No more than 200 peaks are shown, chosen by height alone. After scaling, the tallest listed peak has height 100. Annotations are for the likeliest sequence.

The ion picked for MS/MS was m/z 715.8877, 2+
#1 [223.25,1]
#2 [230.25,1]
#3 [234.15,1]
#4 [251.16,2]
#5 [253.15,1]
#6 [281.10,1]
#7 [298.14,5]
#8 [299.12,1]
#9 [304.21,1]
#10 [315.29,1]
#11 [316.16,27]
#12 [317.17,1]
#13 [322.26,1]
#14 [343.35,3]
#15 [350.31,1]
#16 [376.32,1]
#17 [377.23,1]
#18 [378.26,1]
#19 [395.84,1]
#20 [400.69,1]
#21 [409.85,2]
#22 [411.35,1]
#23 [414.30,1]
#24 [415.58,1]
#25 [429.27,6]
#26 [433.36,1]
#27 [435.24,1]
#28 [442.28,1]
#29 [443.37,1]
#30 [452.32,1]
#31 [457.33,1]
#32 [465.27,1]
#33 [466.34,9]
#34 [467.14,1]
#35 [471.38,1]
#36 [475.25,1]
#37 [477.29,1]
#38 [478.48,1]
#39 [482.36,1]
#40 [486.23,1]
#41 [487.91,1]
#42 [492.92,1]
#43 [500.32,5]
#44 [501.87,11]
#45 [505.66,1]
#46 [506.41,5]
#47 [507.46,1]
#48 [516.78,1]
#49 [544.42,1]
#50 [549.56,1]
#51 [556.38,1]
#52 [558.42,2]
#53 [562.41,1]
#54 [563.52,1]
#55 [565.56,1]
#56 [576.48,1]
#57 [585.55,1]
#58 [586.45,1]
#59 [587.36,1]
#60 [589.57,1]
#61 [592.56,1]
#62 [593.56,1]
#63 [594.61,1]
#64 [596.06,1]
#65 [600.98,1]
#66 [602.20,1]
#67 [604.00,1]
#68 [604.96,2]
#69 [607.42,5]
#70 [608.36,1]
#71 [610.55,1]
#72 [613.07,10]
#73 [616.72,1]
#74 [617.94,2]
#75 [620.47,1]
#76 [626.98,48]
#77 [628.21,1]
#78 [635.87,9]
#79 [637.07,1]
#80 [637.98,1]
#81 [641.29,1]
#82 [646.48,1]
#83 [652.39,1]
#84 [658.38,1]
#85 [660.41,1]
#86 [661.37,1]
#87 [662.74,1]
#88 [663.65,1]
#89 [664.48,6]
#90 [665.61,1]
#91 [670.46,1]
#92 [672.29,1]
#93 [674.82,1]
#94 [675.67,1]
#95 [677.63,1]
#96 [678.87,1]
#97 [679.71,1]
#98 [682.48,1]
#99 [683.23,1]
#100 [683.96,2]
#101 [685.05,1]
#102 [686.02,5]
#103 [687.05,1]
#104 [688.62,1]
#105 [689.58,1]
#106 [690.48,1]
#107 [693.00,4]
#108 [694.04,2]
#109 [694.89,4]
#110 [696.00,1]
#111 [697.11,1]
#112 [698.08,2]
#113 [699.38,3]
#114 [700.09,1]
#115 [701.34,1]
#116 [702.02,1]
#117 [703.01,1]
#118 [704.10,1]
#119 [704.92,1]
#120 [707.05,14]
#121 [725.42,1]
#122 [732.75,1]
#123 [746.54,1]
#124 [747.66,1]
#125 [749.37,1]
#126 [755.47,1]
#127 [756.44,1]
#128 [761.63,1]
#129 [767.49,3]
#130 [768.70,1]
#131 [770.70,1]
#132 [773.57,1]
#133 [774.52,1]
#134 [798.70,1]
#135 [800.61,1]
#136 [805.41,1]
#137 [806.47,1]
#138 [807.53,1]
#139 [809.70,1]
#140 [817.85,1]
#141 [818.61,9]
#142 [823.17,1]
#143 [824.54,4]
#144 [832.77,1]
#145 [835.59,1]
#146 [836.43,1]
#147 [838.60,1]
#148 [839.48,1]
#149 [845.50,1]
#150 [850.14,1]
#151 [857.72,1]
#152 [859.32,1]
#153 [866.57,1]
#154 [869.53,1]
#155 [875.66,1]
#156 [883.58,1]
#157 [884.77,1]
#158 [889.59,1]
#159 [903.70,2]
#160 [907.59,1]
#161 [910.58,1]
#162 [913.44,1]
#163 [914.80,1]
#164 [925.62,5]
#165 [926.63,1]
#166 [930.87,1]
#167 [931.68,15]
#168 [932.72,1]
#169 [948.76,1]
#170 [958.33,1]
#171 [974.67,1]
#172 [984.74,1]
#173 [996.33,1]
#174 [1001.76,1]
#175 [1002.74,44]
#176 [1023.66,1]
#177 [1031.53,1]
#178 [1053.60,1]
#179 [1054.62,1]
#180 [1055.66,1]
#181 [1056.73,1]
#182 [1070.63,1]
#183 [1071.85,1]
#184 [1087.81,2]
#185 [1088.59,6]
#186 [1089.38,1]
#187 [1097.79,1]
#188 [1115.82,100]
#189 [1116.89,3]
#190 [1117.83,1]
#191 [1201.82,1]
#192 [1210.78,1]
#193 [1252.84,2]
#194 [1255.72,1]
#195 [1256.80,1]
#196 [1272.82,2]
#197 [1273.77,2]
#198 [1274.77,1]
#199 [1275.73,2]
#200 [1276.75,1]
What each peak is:
- y2, 316.16
- y3, 429.27
- y4, 500.32
- y7, 767.49
- y8, 824.54
- y9, 925.62
- y10, 1088.59
- b1, 343.35
- b2, 506.41
- b3, 607.42
- b4, 664.48
- b6, 818.61
- b7, 931.68
- b8, 1002.74
- b9, 1115.82
- b10++, 626.98
- y2-H2O, 298.14
- a7, 903.70
- a9, 1087.81
- prec-H2O++, 707.05
- b2 M+1, 507.46
- b3 M+1, 608.36
- b4 M+1, 665.61
- y9 M+1, 926.63
- b7 M+1, 932.72
- b9 M+1, 1116.89
Peptide candidates: {"[+229.1629]-LYTGPGLAIHC[+57.0215]": "99%"}
Precursor mass error: +1.2 ppm
Matched intensity: 67%
Bond coverage: 9 of 10
Neutral mass: 1429.761 Da
Specificity: one end was not made by the enzyme
Order not shown by the fragments: P5-G6

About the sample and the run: In terms of species, the sample is from Homo sapiens. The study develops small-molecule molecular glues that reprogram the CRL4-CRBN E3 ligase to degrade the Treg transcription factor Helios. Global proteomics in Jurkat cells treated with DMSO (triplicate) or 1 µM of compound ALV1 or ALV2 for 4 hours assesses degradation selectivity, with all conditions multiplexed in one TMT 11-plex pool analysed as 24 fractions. Experimental condition: run type: fraction series; strain: Jurkat; material: cells; health: T-cell acute lymphoblastic leukemia cell line; time: 4 hours; tmt channels: vehicle (DMSO) x3, ALV1 1 µM, ALV2 1 µM; fraction: 18. Proteins were subjected to digestion with trypsin. The mass spectrometer used was Orbitrap Fusion Lumos, with CID as the fragmentation method. MS2 resolution: low (0.5 m/z tolerance).